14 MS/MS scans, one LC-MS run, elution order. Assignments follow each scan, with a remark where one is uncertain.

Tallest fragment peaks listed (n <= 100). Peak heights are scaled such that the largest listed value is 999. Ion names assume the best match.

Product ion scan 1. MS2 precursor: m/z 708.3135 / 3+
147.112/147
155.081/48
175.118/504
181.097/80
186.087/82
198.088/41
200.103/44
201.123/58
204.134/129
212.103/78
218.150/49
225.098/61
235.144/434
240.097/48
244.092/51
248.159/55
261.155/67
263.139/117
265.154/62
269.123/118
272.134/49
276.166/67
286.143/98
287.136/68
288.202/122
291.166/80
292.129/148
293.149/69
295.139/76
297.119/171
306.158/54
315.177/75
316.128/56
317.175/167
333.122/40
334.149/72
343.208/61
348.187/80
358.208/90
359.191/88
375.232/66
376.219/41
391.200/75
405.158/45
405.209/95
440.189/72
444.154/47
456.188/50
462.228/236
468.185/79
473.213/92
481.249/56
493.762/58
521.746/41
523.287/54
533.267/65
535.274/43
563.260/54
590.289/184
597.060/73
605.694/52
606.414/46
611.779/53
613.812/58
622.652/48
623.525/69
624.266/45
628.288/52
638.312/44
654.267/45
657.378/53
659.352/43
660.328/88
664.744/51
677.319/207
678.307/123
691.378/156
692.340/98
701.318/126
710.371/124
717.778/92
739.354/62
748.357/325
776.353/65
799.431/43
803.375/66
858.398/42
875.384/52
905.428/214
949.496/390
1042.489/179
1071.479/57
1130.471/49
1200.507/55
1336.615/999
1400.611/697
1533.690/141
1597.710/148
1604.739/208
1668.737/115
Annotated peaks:
147.112  y1
204.134  y2
291.166  y3
348.187  y4
405.209  y5
533.267  y7
263.139  b2
391.200  b3
235.144  a2
Candidate sequences:
  VYQAGGMPGGMHEASDAGGGSGK at M+2: 0.90
Cleavages seen: 8 of 22
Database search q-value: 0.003
Neutral mass: 2121.919 Da (M+2 peak)

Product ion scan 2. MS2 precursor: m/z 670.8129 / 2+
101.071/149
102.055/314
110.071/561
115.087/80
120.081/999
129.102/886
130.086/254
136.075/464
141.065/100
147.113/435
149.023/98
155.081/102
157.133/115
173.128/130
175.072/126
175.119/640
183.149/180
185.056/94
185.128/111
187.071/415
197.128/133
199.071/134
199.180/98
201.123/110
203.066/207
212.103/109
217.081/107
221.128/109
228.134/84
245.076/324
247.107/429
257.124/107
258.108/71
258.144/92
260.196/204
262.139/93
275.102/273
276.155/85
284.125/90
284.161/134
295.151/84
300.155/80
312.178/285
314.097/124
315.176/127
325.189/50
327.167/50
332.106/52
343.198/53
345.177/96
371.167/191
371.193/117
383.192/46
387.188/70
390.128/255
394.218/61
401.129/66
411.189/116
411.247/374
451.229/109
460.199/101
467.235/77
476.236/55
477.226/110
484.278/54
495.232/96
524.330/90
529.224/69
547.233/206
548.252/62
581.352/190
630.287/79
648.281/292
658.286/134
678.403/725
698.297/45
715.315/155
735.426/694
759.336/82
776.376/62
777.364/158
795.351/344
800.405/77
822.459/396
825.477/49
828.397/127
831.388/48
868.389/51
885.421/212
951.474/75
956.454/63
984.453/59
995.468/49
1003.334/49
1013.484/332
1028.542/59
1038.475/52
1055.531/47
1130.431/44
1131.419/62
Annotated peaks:
147.113  y1
276.155  y2
476.236  y4
776.376  y8
1038.475  y10
203.066  b2
129.102  y1-H2O
130.086  y1-NH3
258.144  y2-H2O
387.188  y3-H2O
185.056  b2-H2O
284.125  b3-H2O
175.072  a2
102.055  immonium E
120.081  immonium F
Candidate sequences:
  DSVDFGTAAAEEK at M+1: 0.80
Neutral mass: 1339.611 Da (M+1 peak)

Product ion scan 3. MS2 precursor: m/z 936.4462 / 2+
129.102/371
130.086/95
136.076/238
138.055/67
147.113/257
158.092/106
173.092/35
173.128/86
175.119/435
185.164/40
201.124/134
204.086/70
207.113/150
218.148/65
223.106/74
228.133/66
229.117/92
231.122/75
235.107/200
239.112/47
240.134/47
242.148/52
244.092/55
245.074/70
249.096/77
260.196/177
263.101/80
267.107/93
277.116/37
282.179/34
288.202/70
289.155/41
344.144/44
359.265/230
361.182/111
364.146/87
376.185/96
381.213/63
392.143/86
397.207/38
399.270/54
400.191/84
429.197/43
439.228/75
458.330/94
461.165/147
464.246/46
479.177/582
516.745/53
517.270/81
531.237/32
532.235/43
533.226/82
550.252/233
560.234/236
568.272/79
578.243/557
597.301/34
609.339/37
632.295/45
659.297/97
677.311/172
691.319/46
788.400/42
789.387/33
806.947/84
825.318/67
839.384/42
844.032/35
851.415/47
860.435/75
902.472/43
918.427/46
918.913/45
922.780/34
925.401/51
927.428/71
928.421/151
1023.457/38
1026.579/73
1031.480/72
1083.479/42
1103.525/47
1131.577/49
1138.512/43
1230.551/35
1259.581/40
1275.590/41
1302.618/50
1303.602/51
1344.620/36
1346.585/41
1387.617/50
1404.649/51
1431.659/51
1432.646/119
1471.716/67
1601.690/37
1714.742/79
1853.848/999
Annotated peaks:
175.119  y1
439.228  y3
568.272  y4
839.384  y7
400.191  b3
788.400  b6
1031.480  b8
1302.618  b11
1431.659  b12
158.092  y1-NH3
550.252  y4-H2O
533.226  y9-NH3 2+
136.076  immonium Y
Candidate sequences:
  RNEQLFNEAAEEYTR at M+2: 0.45
Neutral mass: 1870.878 Da (M+2 peak)

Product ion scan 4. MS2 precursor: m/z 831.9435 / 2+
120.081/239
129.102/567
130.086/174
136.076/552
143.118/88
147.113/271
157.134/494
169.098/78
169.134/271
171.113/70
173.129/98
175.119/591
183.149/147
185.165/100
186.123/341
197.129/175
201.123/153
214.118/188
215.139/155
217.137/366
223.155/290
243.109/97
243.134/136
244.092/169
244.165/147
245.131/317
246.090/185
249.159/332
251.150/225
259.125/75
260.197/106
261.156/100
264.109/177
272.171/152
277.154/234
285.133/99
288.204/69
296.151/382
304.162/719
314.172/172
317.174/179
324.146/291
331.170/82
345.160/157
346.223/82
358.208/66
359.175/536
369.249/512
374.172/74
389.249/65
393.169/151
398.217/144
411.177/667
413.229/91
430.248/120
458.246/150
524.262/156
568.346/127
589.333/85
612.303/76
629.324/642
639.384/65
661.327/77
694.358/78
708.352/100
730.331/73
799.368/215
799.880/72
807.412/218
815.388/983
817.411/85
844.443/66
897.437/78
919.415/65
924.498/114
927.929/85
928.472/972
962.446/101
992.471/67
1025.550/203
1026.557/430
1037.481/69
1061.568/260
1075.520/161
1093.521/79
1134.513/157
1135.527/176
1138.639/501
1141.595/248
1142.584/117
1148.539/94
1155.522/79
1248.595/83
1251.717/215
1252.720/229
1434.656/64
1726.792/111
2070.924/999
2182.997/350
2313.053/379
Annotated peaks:
175.119  y1
924.498  y8
1025.550  y9
1138.639  y10
1251.717  y11
411.177  b3
524.262  b4
393.169  b3-H2O
807.412  b7-H2O
1026.557  y9 iso1
1252.720  y11 iso1
Candidate sequences:
  SWHIITSINQHLGR at M+1: 0.75
Neutral mass: 1661.872 Da (M+1 peak)

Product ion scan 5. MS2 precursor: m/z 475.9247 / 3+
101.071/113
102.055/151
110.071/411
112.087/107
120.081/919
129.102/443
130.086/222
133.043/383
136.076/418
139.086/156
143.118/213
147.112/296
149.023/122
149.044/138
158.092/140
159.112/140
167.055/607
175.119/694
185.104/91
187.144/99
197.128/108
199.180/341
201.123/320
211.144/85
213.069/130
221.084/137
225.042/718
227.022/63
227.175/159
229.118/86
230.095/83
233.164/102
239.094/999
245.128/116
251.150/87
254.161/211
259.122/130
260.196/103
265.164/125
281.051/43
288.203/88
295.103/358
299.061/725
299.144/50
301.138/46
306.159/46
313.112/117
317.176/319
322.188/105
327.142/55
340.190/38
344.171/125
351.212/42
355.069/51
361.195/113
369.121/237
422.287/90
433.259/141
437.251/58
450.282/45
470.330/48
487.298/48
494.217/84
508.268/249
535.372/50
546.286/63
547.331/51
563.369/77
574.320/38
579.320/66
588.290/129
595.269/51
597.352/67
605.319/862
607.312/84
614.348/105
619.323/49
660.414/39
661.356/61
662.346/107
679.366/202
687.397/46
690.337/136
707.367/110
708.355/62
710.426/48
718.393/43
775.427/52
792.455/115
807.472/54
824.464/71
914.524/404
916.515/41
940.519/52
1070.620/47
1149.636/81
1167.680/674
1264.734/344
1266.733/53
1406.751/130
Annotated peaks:
175.119  y1
361.195  y2
508.268  y3
605.319  y4
718.393  y5
914.524  y7
1070.620  y8
1167.680  y9
1264.734  y10
707.367  b6
158.092  y1-NH3
344.171  y2-NH3
588.290  y4-NH3
494.217  b4-NH3
690.337  b6-NH3
133.043  a1
230.095  a2
327.142  a3
679.366  a6
351.212  internal PPR
450.282  internal PRPV
547.331  internal PPRPV
563.369  internal PRPVL
660.414  internal PPRPVL
112.087  immonium R-NH3
120.081  immonium F
Candidate sequences:
  C(cam)PPRPVLPFWR at M+1: 0.99
Cleavages seen: 9 of 10
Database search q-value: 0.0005
Neutral mass: 1424.752 Da (M+1 peak)

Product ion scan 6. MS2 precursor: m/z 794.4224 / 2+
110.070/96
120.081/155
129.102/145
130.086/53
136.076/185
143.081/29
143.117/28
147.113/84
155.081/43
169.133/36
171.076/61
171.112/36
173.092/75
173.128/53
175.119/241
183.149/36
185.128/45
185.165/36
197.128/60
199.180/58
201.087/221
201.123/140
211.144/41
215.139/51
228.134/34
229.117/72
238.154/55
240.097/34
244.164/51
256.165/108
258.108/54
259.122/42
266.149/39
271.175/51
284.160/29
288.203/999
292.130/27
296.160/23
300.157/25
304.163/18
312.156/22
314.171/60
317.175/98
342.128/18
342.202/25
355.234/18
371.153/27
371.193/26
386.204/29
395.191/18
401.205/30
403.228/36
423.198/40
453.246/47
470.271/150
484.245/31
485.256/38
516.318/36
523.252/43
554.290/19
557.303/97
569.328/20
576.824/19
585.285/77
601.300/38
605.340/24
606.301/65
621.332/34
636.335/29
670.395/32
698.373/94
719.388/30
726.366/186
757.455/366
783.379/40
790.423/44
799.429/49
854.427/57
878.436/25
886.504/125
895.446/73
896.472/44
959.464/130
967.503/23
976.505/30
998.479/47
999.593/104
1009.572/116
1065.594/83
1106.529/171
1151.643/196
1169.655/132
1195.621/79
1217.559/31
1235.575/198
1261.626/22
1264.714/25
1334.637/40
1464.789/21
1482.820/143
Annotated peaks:
175.119  y1
288.203  y2
403.228  y3
516.318  y4
757.455  y7
886.504  y8
999.593  y9
201.087  b2
314.171  b3
401.205  b4
959.464  b9
271.175  y2-NH3
386.204  y3-NH3
1169.655  y10-H2O
296.160  b3-H2O
173.092  a2
240.097  internal EGA-H2O
258.108  internal EGA
300.157  internal LEG
342.202  internal ILD
355.234  internal GAIL
371.193  internal LEGA
Candidate sequences:
  AEISM(cam)LEGAILDIR: 0.75
Neutral mass: 1586.830 Da

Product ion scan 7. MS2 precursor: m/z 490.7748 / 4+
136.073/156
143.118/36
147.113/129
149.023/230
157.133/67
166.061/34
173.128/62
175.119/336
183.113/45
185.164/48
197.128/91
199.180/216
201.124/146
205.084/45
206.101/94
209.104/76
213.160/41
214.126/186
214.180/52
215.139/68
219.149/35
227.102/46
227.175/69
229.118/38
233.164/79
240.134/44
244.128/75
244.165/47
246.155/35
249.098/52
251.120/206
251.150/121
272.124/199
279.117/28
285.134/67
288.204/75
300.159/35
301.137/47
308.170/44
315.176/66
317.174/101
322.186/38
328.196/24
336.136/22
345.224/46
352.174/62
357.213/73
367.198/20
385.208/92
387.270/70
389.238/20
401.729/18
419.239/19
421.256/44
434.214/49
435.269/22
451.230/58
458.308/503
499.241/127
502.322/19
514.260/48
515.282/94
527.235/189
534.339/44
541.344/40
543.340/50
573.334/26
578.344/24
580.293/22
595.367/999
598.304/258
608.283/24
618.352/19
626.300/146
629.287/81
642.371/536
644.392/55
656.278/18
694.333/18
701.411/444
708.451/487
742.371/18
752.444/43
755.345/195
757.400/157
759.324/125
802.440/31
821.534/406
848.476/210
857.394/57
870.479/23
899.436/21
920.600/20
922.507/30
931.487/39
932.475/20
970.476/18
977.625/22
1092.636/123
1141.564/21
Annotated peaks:
175.119  y1
288.204  y2
387.270  y3
458.308  y4
595.367  y5
708.451  y6
821.534  y7
920.600  y8
977.625  y9
573.334  y15 3+
527.235  b5
626.300  b6
755.345  b7
578.344  y5-NH3
499.241  a5
272.124  internal N(deam)GV
308.170  internal HAV
322.186  internal IHA
385.208  internal LN(deam)GV
421.256  internal IHAV
435.269  internal LIHA
Candidate sequences:
  GGQHFVELN(deam)GVLIHAVLR: 0.90
Cleavages seen: 13 of 17
Neutral mass: 1959.070 Da

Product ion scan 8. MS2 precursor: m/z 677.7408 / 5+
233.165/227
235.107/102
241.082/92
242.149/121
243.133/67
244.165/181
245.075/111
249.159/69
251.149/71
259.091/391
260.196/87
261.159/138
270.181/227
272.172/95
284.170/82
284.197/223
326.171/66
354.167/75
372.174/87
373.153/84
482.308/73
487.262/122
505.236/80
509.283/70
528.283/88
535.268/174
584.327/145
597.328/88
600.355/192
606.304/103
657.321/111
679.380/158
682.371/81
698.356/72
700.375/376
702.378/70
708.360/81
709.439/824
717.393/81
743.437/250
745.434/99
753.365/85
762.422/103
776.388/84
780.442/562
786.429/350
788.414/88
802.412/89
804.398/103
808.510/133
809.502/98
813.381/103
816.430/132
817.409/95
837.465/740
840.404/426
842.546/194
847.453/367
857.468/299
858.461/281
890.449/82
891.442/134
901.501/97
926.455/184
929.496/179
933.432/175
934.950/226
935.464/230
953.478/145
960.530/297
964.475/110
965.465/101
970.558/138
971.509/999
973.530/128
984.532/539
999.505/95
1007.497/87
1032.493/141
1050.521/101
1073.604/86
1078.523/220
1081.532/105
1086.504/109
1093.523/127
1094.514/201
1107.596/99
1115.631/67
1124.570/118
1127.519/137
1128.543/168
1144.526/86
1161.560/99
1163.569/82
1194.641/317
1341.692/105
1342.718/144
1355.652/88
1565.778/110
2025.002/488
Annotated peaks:
272.172  y2
487.262  y4
600.355  y5
786.429  y6
857.468  y7
970.558  y8
1107.596  y9
1194.641  y10
1341.692  y11
1565.778  y13
891.442  y15 2+
934.950  y16 2+
2025.002  y18
505.236  b4
933.432  b8
1032.493  b9
1161.560  b10
926.455  y16-NH3 2+
1144.526  b10-NH3
1086.504  b20-H2O 2+
Candidate sequences:
  IDEFKNEGVEVVGVSTDSHFSHLAWINTPR at M+1: 0.99
Cleavages seen: 17 of 29
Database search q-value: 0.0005
Neutral mass: 3383.668 Da (M+1 peak)

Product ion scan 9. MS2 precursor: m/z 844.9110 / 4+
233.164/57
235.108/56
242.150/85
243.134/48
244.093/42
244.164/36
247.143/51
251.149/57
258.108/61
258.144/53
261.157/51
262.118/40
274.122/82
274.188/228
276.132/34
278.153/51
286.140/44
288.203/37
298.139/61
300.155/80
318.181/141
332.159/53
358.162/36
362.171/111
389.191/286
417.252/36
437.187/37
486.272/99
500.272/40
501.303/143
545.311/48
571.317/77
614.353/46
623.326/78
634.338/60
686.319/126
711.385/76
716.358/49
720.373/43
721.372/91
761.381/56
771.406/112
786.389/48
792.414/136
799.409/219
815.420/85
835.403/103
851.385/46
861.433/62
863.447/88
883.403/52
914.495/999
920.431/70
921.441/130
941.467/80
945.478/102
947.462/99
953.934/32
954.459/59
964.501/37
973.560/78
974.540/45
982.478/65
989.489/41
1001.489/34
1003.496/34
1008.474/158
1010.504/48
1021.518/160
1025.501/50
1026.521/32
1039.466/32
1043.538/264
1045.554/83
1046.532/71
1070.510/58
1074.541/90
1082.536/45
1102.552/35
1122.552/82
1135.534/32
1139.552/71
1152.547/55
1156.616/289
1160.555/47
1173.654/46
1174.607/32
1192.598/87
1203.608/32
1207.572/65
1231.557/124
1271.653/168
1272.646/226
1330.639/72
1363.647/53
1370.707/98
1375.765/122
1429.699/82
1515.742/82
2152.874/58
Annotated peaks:
288.203  y2
921.441  y8
1008.474  y9
1192.598  y11
1231.557  b11
1330.639  b12
1429.699  b13
953.934  b18 2+
Candidate sequences:
  SLHGHNHFVSDVVMSSDGLYALSGSWDSTLR at M+2: 0.90
Cleavages seen: 8 of 30
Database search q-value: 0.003
Neutral mass: 3375.615 Da (M+2 peak)

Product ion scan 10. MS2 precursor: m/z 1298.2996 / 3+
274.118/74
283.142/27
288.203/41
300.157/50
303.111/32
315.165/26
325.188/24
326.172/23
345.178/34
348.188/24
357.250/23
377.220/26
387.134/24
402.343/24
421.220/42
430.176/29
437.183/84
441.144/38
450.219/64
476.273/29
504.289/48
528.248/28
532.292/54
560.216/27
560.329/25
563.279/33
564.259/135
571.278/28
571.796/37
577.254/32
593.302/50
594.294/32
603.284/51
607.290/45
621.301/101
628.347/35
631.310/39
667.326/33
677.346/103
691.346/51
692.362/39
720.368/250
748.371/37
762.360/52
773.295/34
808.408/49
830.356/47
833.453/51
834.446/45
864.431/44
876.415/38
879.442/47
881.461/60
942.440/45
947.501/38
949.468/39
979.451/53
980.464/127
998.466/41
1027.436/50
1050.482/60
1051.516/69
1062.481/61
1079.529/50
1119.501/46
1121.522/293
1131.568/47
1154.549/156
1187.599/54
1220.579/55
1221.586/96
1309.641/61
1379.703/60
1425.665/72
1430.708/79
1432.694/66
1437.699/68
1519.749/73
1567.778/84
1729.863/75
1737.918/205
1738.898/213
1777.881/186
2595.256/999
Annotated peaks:
450.219  y4
564.259  y5
677.346  y6
748.371  y7
979.451  y9
1050.482  y10
1121.522  y11
1220.579  y12
300.157  b3
621.301  b6
720.368  b7
833.453  b8
947.501  b9
1567.778  b14
345.178  y3-H2O
274.118  y5-NH3 2+
603.284  b6-H2O
593.302  a6
303.111  internal AAC(cam)
315.165  internal LNS
326.172  internal DLP
421.220  internal PSHV
1221.586  y12 iso1
Candidate sequences:
  ADLPSHVLNMLDNFPPSLHPM(ox)SQLVAAC(cam)AALNSESK at M+2: 0.75
  ADLPSHVLNM(ox)LDNFPPSLHPMSQLVAAC(cam)AALNSESK at M+2: 0.10
The doubt is over which residue is modified.
Neutral mass: 3891.877 Da (M+2 peak)

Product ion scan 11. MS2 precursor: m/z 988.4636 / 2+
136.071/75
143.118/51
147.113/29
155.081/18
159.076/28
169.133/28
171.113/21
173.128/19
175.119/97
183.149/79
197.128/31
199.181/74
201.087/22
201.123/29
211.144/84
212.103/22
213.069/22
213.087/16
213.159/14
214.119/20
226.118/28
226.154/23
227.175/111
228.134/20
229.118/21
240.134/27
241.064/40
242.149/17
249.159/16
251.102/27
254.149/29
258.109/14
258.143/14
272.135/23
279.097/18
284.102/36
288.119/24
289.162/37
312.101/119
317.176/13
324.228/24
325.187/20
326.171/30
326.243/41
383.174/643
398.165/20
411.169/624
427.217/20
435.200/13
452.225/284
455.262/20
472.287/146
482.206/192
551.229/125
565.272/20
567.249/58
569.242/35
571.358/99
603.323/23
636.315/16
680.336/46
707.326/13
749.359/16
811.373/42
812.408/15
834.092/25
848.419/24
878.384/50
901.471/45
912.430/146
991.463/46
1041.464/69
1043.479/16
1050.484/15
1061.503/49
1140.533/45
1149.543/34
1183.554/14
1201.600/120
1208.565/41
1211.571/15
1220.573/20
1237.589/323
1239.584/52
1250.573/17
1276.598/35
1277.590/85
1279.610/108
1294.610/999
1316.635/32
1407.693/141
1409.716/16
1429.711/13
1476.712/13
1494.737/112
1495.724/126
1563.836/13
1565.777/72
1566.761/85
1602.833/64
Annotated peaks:
175.119  y1
289.162  y2
452.225  y3
567.249  y4
680.336  y5
811.373  y6
912.430  y7
1041.464  y8
1140.533  y9
1237.589  y10
1294.610  y11
1407.693  y12
1494.737  y13
241.064  b2
312.101  b3
411.169  b4
482.206  b5
569.242  b6
272.135  y2-NH3
435.200  y3-NH3
1276.598  y11-H2O
1277.590  y11-NH3
1476.712  y13-H2O
551.229  b6-H2O
213.069  a2
284.102  a3
383.174  a4
143.118  internal AV-CO
155.081  internal GP
159.076  internal AS
169.133  internal PV-CO
171.113  internal AV
173.128  internal SI-CO
197.128  internal PV
201.123  internal SI
229.118  internal VE
240.134  internal VAS-H2O
242.149  internal AVA
251.102  internal DY-CO
254.149  internal GPV
258.143  internal VAS
279.097  internal DY
326.171  internal PVE
427.217  internal PVET
Candidate sequences:
  C(pyrocam)PAVASIGPVETMLDYNR: 0.75
Neutral mass: 1974.913 Da

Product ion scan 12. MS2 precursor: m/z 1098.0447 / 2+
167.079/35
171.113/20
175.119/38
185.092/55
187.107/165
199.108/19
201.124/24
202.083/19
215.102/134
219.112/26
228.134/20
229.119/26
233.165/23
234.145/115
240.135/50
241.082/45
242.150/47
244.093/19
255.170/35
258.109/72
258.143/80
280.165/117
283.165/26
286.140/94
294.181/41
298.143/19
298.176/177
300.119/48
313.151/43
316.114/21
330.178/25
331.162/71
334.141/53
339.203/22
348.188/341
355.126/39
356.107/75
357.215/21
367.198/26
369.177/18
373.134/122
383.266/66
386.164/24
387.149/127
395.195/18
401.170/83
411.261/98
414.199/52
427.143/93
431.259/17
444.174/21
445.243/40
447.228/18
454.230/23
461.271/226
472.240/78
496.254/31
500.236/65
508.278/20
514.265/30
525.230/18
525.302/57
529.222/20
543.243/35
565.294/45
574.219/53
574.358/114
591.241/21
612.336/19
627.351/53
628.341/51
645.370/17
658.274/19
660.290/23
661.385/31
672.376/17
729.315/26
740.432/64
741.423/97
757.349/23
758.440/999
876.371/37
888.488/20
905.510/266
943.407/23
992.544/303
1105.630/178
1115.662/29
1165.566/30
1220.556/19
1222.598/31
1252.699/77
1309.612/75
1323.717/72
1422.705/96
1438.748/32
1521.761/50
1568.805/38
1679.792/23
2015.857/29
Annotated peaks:
234.145  y2
348.188  y3
461.271  y4
574.358  y5
661.385  y6
758.440  y7
905.510  y8
992.544  y9
1105.630  y10
1252.699  y11
1323.717  y12
1438.748  y13
215.102  b2
387.149  b4
500.236  b5
757.349  b7
943.407  b9
330.178  y3-H2O
331.162  y3-NH3
740.432  y7-H2O
741.423  y7-NH3
888.488  y8-NH3
187.107  a2
472.240  a5
171.113  internal GI
185.092  internal PS
201.124  internal LS
202.083  internal NS
219.112  internal AF
228.134  internal IN
242.150  internal IQ
258.109  internal QE
280.165  internal PSL-H2O
286.140  internal N(deam)GI
298.176  internal PSL
316.114  internal EDA
334.141  internal DAF
355.126  internal QED-H2O
373.134  internal QED
411.261  internal PSLI
414.199  internal N(deam)GIQ
444.174  internal QEDA
445.243  internal LSFP
525.302  internal PSLIN
612.336  internal PSLINS
Candidate sequences:
  DVN(deam)GIQEDAFLSFPSLINSK: 0.98
Cleavages seen: 15 of 19
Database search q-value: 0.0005
Neutral mass: 2194.075 Da

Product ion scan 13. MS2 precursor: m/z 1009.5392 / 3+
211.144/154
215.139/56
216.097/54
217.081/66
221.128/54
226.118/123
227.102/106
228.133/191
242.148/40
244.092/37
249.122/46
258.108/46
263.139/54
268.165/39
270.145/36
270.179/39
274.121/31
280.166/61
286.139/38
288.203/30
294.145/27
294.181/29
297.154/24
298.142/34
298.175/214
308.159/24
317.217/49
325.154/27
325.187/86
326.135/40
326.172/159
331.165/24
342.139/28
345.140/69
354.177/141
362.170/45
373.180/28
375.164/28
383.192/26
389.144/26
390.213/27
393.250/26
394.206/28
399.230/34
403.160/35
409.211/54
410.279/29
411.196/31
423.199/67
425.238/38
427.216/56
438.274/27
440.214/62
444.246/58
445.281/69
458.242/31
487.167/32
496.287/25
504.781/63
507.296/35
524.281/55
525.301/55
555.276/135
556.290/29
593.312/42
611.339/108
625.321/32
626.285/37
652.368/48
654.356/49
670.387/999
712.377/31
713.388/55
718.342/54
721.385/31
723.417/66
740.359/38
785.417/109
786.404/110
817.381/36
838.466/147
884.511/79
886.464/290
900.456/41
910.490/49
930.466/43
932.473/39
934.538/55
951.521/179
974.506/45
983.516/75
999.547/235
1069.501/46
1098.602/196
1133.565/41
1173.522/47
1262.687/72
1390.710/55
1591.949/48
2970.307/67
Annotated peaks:
317.217  y3
445.281  y4
670.387  y6
785.417  y7
886.464  y8
999.547  y9
1098.602  y10
228.133  b2
325.187  b3
438.274  b4
525.301  b5
838.466  b8
1390.710  y25-H2O 2+
308.159  b3-NH3
507.296  b5-H2O
934.538  b9-NH3
410.279  a4
280.166  internal PLS-H2O
298.175  internal PLS
345.140  internal SEQ
354.177  internal PQQ
411.196  internal PQQG
427.216  internal PISE
524.281  internal PQQGI
555.276  internal PISEQ
611.339  internal PLSLAE
718.342  internal PISEQY
Candidate sequences:
  INPLSLAELC(cam)VPISEQYVITDPQQGIK at M+1: 0.80
  INPLSLAELC(cam)VPISEQ(deam)YVITDPQQGIK: 0.10
The extra dalton could be deamidation or an isotope peak.
Neutral mass: 3025.596 Da (M+1 peak)

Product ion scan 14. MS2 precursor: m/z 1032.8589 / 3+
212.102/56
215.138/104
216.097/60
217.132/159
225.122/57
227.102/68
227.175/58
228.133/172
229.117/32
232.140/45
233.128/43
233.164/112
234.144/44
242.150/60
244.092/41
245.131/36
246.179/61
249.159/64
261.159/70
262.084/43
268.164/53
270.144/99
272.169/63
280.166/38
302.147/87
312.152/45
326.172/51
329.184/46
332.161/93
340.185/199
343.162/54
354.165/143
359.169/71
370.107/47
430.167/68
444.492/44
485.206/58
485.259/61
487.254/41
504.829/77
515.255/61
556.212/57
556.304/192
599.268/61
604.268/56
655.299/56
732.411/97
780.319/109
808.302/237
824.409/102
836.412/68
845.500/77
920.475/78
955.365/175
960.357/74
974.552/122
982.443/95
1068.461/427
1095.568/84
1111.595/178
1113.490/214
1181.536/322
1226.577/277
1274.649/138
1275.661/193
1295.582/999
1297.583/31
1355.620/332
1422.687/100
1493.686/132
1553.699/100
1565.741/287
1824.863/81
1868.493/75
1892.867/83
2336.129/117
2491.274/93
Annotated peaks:
246.179  y2
732.411  y7
845.500  y8
974.552  y9
1111.595  y10
556.304  y10 2+
1274.649  y11
262.084  b2
808.302  b7
955.365  b8
1068.461  b9
1181.536  b10
1295.582  b11
215.138  y4-NH3 2+
556.212  b5-H2O
302.147  internal PFG
359.169  internal NPF
430.167  internal YHE
1275.661  y11 iso1
Candidate sequences:
  C(cam)TTNPN(-nh3)HFLINPFGLLYHEIQASSLVK: 0.25
  C(cam)TTN(-nh3)PNHFLINPFGLLYHEIQASSLVK: 0.15
The doubt is over which residue is modified.
Neutral mass: 3095.555 Da

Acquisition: Species sampled: Schistosoma mansoni. Adult worms perfused from mice at 45 days, fixed in RNAlater, microdissected; sonicated, RapiGest denaturation, reduction/alkylation, trypsin digestion; nano-LC-MS/MS DDA on Q Exactive HF, Orbitrap Fusion (CID/HCD) or Q Exactive (geLC). Recorded for this sample: material: male head; time: adult, 45 days after mouse infection; sex: male. Digested with trypsin.